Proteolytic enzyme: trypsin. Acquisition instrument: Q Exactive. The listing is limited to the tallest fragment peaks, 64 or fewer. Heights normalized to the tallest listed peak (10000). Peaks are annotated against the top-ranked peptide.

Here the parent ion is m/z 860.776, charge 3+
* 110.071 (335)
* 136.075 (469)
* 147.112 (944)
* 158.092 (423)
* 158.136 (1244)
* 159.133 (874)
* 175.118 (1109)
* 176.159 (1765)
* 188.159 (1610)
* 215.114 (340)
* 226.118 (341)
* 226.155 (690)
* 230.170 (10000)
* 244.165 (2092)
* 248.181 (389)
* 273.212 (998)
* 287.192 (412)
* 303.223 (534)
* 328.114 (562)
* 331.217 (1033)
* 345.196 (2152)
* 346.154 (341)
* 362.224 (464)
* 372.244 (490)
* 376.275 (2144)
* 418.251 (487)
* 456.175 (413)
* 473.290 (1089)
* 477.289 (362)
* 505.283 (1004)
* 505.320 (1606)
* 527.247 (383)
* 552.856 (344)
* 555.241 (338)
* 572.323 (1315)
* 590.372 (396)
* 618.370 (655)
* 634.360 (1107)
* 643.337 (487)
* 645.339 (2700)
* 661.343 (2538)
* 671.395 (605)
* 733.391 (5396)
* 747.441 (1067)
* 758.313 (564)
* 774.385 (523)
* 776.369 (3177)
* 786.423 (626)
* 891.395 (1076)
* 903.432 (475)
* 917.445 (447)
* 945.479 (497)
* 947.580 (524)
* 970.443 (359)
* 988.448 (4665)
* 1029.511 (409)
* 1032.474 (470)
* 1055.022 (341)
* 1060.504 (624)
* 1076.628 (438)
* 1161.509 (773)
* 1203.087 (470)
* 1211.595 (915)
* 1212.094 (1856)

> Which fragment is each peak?
376.275 y1 +K(+229.16); 505.320 y2 +E; 634.360 y3 +E; 747.441 y4 +L; 552.856 y5++ +K(+229.16); 473.290 b2 +DK(+229.16); 645.339 b4 +GD; 774.385 b5 +E; 903.432 b6 +E; 1032.474 b7 +E; 1161.509 b8 +E; 917.445 b12++; 1029.511 b14-H2O++; 230.170 whole tag

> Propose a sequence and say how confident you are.
1) DK(+229.16)GDEEEEGEEK(+229.16)LEEK(+229.16): secure

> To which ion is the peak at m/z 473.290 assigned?
You are looking at b2 at m/z 473.290, which corresponds to the first 2 residues (DK), charge 1+.